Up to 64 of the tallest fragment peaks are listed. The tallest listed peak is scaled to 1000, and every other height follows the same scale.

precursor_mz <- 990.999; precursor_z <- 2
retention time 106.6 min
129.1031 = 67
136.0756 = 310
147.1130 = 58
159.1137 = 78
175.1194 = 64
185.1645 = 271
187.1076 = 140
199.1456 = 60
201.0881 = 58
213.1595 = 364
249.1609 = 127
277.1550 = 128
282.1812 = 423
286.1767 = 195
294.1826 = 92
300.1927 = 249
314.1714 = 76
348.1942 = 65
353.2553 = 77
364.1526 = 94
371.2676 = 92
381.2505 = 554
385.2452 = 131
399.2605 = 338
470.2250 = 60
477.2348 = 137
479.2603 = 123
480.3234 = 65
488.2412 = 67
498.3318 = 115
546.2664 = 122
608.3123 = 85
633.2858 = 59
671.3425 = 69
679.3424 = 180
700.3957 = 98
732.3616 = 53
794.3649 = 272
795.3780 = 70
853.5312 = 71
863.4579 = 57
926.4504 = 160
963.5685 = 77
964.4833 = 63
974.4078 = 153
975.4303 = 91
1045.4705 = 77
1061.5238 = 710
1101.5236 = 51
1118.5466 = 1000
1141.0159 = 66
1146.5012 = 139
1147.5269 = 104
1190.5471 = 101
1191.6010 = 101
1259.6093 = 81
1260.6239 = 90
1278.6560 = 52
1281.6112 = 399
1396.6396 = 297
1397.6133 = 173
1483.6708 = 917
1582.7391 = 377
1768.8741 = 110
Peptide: VISVVSDYGPGIDAENAFK [99%]
PTMs: none
Chemical formula: C89H137N21O30
Bond coverage: 15 of 18
Precursor neutral mass: 1979.983 Da
Stretches of unproven order: V1-I2, G11-I12, N16-A17
Peaks accounted for:
mz,ion
129.1031,y1-H2O+
136.0756,imm Y
147.1130,y1+
159.1137,internal-SV-CO
185.1645,a2+
187.1076,internal-SV
199.1456,internal-VV
201.0881,internal-AE
213.1595,b2+
277.1550,y2-NH3+
282.1812,b3-H2O+
286.1767,internal-SVV
294.1826,y2+
300.1927,b3+
348.1942,y3-NH3+
371.2676,a4+
381.2505,b4-H2O+
399.2605,b4+
479.2603,y4+
480.3234,b5-H2O+
498.3318,b5+
608.3123,y5+
679.3424,y6+
700.3957,b7+
794.3649,y7+
863.4579,b8+
964.4833,y9+
1061.5238,y10+
1101.5236,y11-NH3+
1118.5466,y11+
1281.6112,y12+
1396.6396,y13+
1483.6708,y14+
1582.7391,y15+

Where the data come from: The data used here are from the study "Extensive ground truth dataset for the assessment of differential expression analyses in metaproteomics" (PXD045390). Proteins were cut into peptides with trypsin. Setup: Orbitrap Exploris 480, HCD.